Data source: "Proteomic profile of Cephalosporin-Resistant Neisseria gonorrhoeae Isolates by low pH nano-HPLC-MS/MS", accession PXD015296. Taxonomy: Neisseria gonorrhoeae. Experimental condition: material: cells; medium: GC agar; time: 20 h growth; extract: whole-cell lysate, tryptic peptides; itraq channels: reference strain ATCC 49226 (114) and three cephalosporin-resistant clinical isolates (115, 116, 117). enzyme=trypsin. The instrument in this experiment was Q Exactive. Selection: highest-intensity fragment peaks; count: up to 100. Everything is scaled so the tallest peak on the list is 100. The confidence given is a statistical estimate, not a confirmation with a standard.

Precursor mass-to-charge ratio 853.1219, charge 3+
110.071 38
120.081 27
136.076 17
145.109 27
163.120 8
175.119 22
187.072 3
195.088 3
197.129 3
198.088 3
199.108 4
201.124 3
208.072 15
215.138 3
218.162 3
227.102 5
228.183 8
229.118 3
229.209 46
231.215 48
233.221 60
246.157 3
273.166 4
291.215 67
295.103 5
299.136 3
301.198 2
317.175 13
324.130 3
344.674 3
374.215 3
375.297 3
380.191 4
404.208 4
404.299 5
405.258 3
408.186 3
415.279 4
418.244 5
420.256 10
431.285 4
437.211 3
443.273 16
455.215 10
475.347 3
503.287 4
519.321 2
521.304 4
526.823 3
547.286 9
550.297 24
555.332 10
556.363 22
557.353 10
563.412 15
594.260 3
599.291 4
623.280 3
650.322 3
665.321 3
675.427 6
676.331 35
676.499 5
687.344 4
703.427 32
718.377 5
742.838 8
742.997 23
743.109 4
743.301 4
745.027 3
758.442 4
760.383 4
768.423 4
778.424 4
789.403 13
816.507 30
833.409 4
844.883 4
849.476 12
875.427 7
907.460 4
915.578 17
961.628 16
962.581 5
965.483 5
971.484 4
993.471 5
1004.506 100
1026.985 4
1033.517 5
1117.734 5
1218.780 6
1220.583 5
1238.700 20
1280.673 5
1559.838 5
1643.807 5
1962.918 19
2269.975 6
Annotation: 110.071 is imm. H; 120.081 is imm. F; 145.109 is whole tag; 175.119 is y(1); 273.166 is b(1); 324.130 is internal HGE; 415.279 is a(3); 437.211 is y(3); 443.273 is b(3); 455.215 is internal DPEI; 526.823 is b(8)^2; 550.297 is y(4); 555.332 is b(9)^2; 556.363 is b(4); 665.321 is y(5); 675.427 is a(5); 703.427 is b(5); 768.423 is b(13)-18^2; 816.507 is b(6); 907.460 is y(7); 915.578 is b(7); 1004.506 is y(8); 1220.583 is y(10); 1238.700 is b(10)
Candidate: [+144.1021]-QGILFLVHGEVTDPEIDIFDR, 99%
Modified residues: an iTRAQ 4-plex tag on the N-terminus
Calculated monoisotopic mass: 2556.3346 Da
Precursor error: +3.6 ppm
Backbone bonds with an ion: 16 of 20
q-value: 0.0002
Protein: Dihydroorotase (pyrC, Q5F9Y1)
Protein's organism: Neisseria gonorrhoeae
Observed mass: 2556.344 Da
Stretches of unproven order: G2-I3, T12-D13, E15-I16, F19-D20